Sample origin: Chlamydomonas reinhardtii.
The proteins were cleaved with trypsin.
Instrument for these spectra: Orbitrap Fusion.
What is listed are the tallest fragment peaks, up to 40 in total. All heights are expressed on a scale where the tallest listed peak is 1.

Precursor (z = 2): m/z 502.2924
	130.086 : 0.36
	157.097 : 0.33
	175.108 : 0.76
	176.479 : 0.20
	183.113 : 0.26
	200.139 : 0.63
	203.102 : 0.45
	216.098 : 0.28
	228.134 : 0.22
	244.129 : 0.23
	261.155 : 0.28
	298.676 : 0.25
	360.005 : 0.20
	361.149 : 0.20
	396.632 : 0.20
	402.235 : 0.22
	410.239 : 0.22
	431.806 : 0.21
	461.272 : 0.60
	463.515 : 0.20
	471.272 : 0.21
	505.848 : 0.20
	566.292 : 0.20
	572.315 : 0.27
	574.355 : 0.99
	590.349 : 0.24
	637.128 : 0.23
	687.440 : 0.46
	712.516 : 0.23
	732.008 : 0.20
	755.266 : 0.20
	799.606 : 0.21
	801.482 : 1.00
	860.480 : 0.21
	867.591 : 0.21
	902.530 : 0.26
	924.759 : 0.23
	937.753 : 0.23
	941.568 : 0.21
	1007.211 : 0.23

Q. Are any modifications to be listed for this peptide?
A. No modification to report.

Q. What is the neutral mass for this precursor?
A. Mass (neutral) 1002.570 Da, computed as (m/z − 1.00728) × 2.

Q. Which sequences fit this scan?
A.
1. TTNILSINK, almost certain

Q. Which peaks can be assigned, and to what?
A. 261.155 [y2] | 461.272 [y4] | 574.355 [y5] | 687.440 [y6] | 801.482 [y7] | 902.530 [y8] | 203.102 [b2] | 130.086 [y1-NH3] | 244.129 [y2-NH3] | 175.108 [a2] | 200.139 [NI-CO internal] | 216.098 [TN internal] | 228.134 [NI internal]

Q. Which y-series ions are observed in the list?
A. y2, y4, y5, y6, y7 and y8.

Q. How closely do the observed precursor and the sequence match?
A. Computed m/z 502.2928, giving -0.7 ppm error.

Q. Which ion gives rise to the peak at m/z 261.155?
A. The peak at m/z 261.155 comes from y2, that is, the last 2 residues (NK), charge 1+.